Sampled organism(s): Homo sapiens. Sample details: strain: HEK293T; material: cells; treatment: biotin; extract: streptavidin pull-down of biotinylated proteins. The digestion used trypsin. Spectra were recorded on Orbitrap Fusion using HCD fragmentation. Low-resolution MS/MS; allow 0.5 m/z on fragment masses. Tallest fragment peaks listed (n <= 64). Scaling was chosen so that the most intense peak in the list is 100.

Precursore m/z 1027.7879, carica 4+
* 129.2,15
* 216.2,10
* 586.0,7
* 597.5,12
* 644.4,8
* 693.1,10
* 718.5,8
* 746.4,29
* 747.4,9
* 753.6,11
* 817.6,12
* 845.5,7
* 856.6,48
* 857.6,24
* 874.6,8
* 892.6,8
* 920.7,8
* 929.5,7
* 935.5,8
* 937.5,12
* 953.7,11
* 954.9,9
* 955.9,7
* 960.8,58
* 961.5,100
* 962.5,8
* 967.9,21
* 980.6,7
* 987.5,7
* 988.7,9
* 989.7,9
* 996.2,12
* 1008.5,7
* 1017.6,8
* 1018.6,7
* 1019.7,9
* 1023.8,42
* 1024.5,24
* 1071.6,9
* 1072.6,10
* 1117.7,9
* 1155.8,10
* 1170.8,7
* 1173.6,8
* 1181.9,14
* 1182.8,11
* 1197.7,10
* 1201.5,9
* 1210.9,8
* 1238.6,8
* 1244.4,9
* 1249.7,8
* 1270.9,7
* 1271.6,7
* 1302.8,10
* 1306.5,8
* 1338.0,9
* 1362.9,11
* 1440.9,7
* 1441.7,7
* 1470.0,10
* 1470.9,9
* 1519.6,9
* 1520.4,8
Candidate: KLH(+57.02)EEEIQELQAQIQEQHVQIDVDVSKPDLTAALR - 15%; or KLHEEEIQE(+57.02)LQAQIQEQHVQIDVDVSKPDLTAALR - 5%; or KLHE(+57.02)EEIQELQAQIQEQHVQIDVDVSKPDLTAALR - 5%; or KLHEE(+57.02)EIQELQAQIQEQHVQIDVDVSKPDLTAALR - 5%
Ions assigned (top candidate): {"y6": 644.4, "y8": 856.6, "y10": 1071.6, "y11": 1170.8, "y11(2+)": 586.0, "y13(2+)": 693.1, "y17(2+)": 920.7, "y20(2+)": 1117.7, "y22(2+)": 1238.6, "y24(2+)": 1338.0, "y24(3+)": 892.6, "b9(2+)": 597.5, "b12(2+)": 753.6, "b13(2+)": 817.6, "b22(2+)": 1362.9, "b24(2+)": 1470.0, "b25(2+)": 1519.6, "b29(3+)": 1155.8, "y21(2+) or y31(3+)": 1181.9, "y8 iso1": 857.6}